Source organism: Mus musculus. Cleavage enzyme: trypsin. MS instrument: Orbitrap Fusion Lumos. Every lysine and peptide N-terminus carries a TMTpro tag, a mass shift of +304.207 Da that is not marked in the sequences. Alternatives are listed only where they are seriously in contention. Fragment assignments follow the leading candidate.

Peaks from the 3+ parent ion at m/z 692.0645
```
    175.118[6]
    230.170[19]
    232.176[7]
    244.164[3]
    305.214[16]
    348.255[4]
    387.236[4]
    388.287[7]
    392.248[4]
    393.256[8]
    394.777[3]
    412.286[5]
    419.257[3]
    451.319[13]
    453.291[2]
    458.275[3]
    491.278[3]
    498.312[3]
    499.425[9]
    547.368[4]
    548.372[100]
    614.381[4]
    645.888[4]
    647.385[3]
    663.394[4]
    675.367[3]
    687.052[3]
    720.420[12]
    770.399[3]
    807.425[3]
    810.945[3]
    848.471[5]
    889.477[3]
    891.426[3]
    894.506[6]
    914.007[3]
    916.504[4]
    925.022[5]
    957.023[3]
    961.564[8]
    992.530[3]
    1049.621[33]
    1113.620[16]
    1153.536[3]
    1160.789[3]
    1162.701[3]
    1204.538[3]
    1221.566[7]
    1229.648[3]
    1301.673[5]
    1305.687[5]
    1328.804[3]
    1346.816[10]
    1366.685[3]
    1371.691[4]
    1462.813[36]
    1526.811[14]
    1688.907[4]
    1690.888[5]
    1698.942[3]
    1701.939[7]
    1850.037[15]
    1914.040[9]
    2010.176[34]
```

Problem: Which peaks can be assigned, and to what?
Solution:
mz,ion
548.372,y(2)
1462.813,b(8)-CH4SO
1049.621,b(4)-CH4SO
305.214,cleaved tag
1113.620,b(4)
1526.811,b(8)
451.319,y(1)
720.420,y(4)
961.564,y(6)
848.471,y(5)
663.394,y(3)
419.257,b(1)
1162.701,b(5)-CH4SO

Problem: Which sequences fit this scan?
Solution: NKM[+15.9949]DIQGDPK
Assignment confidence: very high

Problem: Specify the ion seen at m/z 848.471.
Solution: mz=848.471; ion=y(5); description=the last 5 residues (QGDPK), charge 1+

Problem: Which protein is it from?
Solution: Myosin-binding protein H (Mybph, P70402), residues 424 to 433.

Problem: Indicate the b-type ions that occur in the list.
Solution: b1, b4 and b8.

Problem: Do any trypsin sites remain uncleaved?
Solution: 1, C-terminal to K2.